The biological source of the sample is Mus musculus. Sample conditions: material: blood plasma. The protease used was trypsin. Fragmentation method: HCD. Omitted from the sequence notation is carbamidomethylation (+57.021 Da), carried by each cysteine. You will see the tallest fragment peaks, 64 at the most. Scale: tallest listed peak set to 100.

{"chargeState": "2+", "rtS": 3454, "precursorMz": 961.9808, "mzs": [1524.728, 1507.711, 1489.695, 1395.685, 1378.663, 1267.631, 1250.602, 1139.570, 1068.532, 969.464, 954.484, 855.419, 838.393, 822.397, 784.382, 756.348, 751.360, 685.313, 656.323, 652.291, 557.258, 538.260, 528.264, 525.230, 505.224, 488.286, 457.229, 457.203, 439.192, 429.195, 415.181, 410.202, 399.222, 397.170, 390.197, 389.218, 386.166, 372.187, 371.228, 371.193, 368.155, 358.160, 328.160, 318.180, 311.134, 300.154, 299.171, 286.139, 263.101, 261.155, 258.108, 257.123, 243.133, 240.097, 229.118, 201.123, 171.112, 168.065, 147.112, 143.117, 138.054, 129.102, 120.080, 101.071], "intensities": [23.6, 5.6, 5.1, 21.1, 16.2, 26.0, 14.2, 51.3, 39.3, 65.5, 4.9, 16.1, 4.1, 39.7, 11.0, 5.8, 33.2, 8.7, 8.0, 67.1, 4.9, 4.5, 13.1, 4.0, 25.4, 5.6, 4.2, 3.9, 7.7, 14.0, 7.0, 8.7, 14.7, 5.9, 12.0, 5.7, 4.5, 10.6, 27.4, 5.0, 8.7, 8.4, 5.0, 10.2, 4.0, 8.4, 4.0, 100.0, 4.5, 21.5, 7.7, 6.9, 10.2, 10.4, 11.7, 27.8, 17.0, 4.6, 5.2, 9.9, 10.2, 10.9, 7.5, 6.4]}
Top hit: VADIEQQAVFAVFDENK, very strong
Calculated mass: 1921.9422 Da; Cleavages seen: 15 of 16; Protein's organism: Mus musculus; Precursor neutral mass: 1921.947 Da; Order taken from the database: V1-A2
Ions assigned:
imm(Q)	101.071
imm(F)	120.080
y1-H2O	129.102
a2	143.117
y1	147.112
b2	171.112
internal-DI-CO	201.123
internal-DI	229.118
internal-EQ-H2O	240.097
internal-IE	243.133
internal-QQ	257.123
internal-EQ	258.108
y2	261.155
internal-FD	263.101
b3	286.139
internal-QAV	299.171
internal-ADI	300.154
internal-AVF	318.180
internal-QQA	328.160
internal-DIE	358.160
internal-EQQ-H2O	368.155
internal-IEQ	371.193
a4	371.228
y3-H2O	372.187
internal-EQQ	386.166
internal-AVFA	389.218
y3	390.197
b4	399.222
internal-ADIE	429.195
internal-EQQA	457.203
y4	505.224
b5	528.264
y5	652.291
b6	656.323
y6	751.360
b7	784.382
y7	822.397
b8-NH3	838.393
b8	855.419
b9	954.484
y8	969.464
y9	1068.532
y10	1139.570
y11-NH3	1250.602
y11	1267.631
y12-NH3	1378.663
y12	1395.685
y13-NH3	1507.711
y13	1524.728